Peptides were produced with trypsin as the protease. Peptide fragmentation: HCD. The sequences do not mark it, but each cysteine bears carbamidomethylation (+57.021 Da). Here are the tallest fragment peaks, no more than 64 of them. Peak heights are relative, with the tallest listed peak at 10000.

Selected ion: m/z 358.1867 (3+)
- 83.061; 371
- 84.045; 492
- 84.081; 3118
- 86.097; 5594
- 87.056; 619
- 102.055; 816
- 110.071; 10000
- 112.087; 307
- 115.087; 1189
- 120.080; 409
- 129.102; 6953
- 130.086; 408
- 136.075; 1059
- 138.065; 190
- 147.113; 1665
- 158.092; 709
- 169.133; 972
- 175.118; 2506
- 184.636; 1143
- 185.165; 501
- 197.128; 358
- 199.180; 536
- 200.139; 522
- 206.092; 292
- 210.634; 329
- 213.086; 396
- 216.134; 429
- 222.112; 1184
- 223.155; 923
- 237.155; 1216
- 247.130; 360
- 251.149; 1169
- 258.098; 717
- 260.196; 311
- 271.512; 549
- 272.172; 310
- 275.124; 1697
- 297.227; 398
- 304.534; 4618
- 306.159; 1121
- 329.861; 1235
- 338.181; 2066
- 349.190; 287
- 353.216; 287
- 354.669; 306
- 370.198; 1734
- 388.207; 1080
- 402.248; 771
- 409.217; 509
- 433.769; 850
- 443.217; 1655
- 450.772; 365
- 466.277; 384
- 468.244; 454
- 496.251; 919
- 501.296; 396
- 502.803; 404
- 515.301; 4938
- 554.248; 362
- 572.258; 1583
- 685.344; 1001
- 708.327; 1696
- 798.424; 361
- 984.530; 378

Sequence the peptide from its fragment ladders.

From precursor m/z 358.1867 and charge 3+, the neutral mass comes to 1071.538 Da.

The y ladder begins at 19.018 (water plus a proton) and is read from the C-terminus:
y1 175.118: +156.100 = R
y2 306.159: +131.041 = M
y3 443.217: +137.058 = H
y4 572.258: +129.041 = E
y5 685.344: +113.086 = L/I
y6 798.424: +113.080 = L/I
Going from the last y ion to the whole peptide (MH+): 274.12 = maybe H + H

b fragments, read from the N-terminus, starting with one proton (1.007):
b2 275.124: +274.117 = maybe H + H
b3 388.207: +113.083 = L/I
b4 501.296: +113.089 = L/I

Together the steps give [274.117 Da]LLEHMR, with each open stretch written as its mass. Each L may be isoleucine.

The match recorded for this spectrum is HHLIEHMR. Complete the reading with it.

274.117 Da is HH, whose residues add up to 274.118.
The peptide's calculated mass is 1071.540 Da.

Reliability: 99%
Fragment assignments:
110.071: immonium H
86.097: immonium L/I
175.118: y1
370.198: b3-H2O
275.124: b2
443.217: y3
572.258: y4
222.112: y3²⁺
251.149: b4²⁺
306.159: y2
388.207: b3
685.344: y5
102.055: immonium E
158.092: y1-NH3
84.045: immonium E-H2O
468.244: y7²⁺
501.296: b4
554.248: y4-H2O
798.424: y6
247.130: a2
112.087: immonium R-NH3
138.065: b2²⁺